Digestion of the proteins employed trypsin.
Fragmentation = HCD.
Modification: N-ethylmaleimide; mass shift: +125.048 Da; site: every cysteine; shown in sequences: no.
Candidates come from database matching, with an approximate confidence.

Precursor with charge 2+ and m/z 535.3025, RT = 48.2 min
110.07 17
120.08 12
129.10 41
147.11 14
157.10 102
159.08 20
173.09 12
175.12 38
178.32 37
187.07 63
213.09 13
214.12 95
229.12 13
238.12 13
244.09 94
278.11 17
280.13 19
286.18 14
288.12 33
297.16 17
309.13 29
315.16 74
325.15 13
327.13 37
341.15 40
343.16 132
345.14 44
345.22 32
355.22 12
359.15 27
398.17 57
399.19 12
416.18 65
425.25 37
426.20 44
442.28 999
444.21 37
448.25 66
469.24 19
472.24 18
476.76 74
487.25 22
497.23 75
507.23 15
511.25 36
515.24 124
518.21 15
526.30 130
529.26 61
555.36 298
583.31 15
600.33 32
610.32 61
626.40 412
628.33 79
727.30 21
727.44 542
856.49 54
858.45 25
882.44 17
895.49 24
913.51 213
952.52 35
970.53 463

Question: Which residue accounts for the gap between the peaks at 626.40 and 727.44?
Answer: A residue mass of 101.05, that of threonine (T), matches the observed gap of 101.04.

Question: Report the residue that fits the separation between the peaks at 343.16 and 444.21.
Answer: Difference 101.05, in line with threonine (T) (residue mass 101.05).

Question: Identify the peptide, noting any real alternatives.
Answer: VGGETAIPGLR (99%)

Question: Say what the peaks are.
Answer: 129.10 (a2) | 157.10 (b2) | 159.08 (int GE-CO) | 173.09 (int TA) | 175.12 (y1) | 187.07 (int GE) | 214.12 (b3) | 244.09 (int GGE) | 286.18 (int TAI) | 288.12 (int GET) | 315.16 (a4) | 325.15 (b4-H2O) | 343.16 (b4) | 345.14 (int GGET) | 345.22 (y3) | 355.22 (y7-H2O++) | 359.15 (int GETA) | 425.25 (y4-NH3) | 426.20 (b5-H2O) | 442.28 (y4) | 444.21 (b5) | 448.25 (y9-H2O++) | 476.76 (y10-H2O++) | 487.25 (a6) | 497.23 (b6-H2O) | 515.24 (b6) | 526.30 (parent-H2O++) | 555.36 (y5) | 600.33 (a7) | 610.32 (b7-H2O) | 626.40 (y6) | 628.33 (b7) | 727.44 (y7) | 856.49 (y8) | 895.49 (b10) | 913.51 (y9) | 952.52 (y10-H2O) | 970.53 (y10)

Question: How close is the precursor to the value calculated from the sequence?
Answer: Computed m/z 535.3037, giving -2.2 ppm error.